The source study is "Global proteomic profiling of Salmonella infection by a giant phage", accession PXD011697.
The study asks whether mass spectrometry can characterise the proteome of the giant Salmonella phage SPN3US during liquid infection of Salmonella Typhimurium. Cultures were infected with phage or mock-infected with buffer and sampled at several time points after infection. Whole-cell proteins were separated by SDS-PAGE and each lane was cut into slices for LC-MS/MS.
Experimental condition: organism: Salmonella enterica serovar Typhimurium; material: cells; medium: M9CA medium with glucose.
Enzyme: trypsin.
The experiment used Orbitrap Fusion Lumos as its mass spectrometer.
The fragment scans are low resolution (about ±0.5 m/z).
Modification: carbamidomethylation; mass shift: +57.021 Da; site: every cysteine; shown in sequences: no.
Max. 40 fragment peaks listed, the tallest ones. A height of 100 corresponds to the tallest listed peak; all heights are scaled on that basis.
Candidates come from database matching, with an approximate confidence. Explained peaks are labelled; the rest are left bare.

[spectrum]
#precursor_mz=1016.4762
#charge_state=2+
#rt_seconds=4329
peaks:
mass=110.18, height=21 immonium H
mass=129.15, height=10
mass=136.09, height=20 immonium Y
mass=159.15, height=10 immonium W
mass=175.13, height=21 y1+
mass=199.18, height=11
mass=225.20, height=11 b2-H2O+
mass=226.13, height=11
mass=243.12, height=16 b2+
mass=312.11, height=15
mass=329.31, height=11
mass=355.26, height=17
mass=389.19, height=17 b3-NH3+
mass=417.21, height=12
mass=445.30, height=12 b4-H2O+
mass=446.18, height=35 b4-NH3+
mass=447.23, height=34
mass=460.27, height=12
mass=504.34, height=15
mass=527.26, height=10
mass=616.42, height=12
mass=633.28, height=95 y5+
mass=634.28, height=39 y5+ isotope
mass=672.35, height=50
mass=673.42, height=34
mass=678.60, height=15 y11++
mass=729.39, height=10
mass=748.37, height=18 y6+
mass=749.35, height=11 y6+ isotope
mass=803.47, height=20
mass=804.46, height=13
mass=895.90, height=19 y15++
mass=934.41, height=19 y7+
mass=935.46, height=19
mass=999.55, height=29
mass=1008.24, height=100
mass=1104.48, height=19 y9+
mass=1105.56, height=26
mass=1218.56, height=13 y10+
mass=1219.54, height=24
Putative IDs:
1. QNYGLTHNGIWDWGQSR (0.99)
Mods: none
Share of listed intensity explained: 45%
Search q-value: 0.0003
Precursor neutral mass: 2030.938 Da
Stretches of unproven order: Q1-N2, Y3-T6, G9-I10, W13-S16